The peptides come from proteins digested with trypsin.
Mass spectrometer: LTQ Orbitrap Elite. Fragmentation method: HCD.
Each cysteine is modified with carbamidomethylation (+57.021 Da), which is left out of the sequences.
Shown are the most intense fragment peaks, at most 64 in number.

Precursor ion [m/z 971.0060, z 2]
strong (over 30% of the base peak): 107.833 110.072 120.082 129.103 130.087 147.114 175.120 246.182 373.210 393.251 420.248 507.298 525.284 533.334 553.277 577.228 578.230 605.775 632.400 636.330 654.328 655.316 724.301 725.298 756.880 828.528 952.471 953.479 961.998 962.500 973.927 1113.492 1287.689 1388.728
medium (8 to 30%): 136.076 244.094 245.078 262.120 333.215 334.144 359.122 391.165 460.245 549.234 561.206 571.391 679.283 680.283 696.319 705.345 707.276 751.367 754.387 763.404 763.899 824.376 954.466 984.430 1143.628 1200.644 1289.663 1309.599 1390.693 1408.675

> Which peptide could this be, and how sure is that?
LSTNHTSGGEEPVVLSSVK (99%)

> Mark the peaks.
- y1, 147.11
- y2, 246.18
- y3, 333.22
- y4, 420.25
- y5, 533.33
- y6, 632.40
- y8, 828.53
- y11, 1143.63
- y12, 1200.64
- y13, 1287.69
- y14, 1388.73
- y15++, 763.40
- b5, 553.28
- b6, 654.33
- b10, 984.43
- b11, 1113.49
- b12++, 605.78
- b13, 1309.60
- b13++, 655.32
- b14, 1408.68
- y1-H2O, 129.10
- y1-NH3, 130.09
- y15-H2O++, 754.39
- b14-H2O, 1390.69
- b14-NH3++, 696.32
- a5, 525.28
- parent-H2O++, 962.00
- parent-NH3++, 962.50
- int(GGE), 244.09
- immonium H, 110.07
- y15++ M+1, 763.90

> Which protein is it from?
3-hydroxyisobutyryl-CoA hydrolase (EHD3, Q5AI24), residues 28 to 46.

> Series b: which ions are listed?
b5, b6, b10, b11, b12, b13 and b14.

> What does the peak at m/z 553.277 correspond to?
Ion: b5. m/z: 553.277. Corresponds to the first 5 residues (LSTNH), charge 1+.

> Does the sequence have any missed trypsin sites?
Count: 0.